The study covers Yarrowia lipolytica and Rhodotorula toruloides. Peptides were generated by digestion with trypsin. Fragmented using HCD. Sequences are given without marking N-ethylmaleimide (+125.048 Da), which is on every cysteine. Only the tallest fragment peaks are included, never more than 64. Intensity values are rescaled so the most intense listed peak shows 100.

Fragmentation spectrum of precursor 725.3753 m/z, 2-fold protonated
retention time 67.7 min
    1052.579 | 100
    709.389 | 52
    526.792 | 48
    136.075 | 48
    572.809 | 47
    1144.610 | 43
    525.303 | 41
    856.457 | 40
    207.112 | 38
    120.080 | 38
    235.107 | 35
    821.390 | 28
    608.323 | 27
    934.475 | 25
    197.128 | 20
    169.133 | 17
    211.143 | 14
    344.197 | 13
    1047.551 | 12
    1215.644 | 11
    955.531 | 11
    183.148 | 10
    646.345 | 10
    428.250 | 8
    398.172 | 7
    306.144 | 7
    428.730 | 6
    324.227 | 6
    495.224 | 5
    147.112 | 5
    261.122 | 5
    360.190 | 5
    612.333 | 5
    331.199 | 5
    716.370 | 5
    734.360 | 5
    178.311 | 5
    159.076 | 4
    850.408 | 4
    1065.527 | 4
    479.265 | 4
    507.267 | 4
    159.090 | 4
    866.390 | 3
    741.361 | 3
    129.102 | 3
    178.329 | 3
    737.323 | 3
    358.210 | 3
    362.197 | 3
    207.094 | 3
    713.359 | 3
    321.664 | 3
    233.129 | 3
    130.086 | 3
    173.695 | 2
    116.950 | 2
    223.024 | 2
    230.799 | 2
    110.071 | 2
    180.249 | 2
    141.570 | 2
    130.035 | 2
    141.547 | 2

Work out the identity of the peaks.
147.11 y1 +K; 331.20 y3 +PS; 428.25 y4 +P; 525.30 y5 +P; 612.33 y6 +S; 709.39 y7 +P; 856.46 y8 +F; 428.73 y8++; 955.53 y9 +V; 1052.58 y10 +P; 526.79 y10++; 1215.64 y11 +Y; 608.32 y11++; 235.11 b2 +SF; 398.17 b3 +Y; 495.22 b4 +P; 741.36 b6 +VF; 129.10 y1-H2O; 130.09 y1-NH3; 207.11 a2; 716.37 prec-H2O++; 169.13 internal-PV-CO; 197.13 internal-PV; 233.13 internal-YP-CO; 261.12 internal-YP; 344.20 internal-PVF; 360.19 internal-YPV; 120.08 imm F; 136.08 imm Y

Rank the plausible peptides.
SFYPVFPSPPPSK, near certain

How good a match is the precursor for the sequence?
The expected m/z is 725.3743, making the error +1.4 ppm.

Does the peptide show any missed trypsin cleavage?
No missed cleavages.